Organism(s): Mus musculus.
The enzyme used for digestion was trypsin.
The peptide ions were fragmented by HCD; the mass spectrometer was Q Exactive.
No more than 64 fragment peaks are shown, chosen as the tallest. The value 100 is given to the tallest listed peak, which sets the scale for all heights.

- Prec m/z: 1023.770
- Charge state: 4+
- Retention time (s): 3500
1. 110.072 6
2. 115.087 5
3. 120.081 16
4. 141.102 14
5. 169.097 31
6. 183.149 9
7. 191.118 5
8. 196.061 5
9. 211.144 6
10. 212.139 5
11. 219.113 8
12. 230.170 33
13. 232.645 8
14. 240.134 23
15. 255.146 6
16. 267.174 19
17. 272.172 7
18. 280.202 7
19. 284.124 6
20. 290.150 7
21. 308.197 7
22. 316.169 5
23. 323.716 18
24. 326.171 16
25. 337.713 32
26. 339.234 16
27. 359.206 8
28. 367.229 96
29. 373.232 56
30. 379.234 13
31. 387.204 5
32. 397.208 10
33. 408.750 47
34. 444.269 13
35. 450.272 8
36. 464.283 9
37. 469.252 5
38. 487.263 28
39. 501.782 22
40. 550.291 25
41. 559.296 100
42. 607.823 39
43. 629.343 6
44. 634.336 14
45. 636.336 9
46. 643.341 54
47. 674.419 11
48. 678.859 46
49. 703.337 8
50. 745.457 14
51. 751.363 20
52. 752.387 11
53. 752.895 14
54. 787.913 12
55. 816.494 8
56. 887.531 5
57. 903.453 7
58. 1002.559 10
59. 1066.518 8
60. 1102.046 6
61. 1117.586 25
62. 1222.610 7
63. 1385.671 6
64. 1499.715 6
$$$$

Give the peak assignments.
ion	m/z
y2 +PR	272.172
y3 +S	359.206
y4 +Q	487.263
y6 +TD	703.337
y8 +TV	903.453
y9 +Y	1066.518
y11 +GV	1222.610
y12 +Y	1385.671
y13 +N	1499.715
y20++	1102.046
b1 +[+229.1629]-H	367.229
b2 +P	464.283
b2++	232.645
b4 +PL	674.419
b4++	337.713
b5 +A	745.457
b5++	373.232
b6 +A	816.494
b6++	408.750
b7 +A	887.531
b7++	444.269
b8 +D	1002.559
b8++	501.782
b9 +D	1117.586
b9++	559.296
b10++ +P	607.823
b11++ +A	643.341
b12++ +A	678.859
b13++ +F	752.387
b14++ +A	787.913
y2-NH3	255.146
y4-H2O	469.252
b9-H2O++	550.291
b11-H2O++	634.336
a1	339.234
internal PA-CO	141.102
internal PA	169.097
internal PL-CO	183.149
internal AF-CO	191.118
internal PL	211.144
internal AF	219.113
internal PAA	240.134
internal DPA	284.124
internal AAF	290.150
internal PPL	308.197
internal AML	316.169
internal PLD	326.171
internal PPLA	379.234
internal PAAF	387.204
internal APLD	397.208
internal PPLAA	450.272
Imm-H	110.072
Imm-F	120.081
intact tag	230.170
b13++ M+1	752.895

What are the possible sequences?
[+229.1629]-HPPLAAADDPAAFAMLAPLDALGHNYGVYTVTDQSPR
Posterior probability: 99%

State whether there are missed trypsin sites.
Missed cleavages: none.

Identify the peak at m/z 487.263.
Identity of m/z 487.263: y4 - the last 4 residues (QSPR), charge 1+.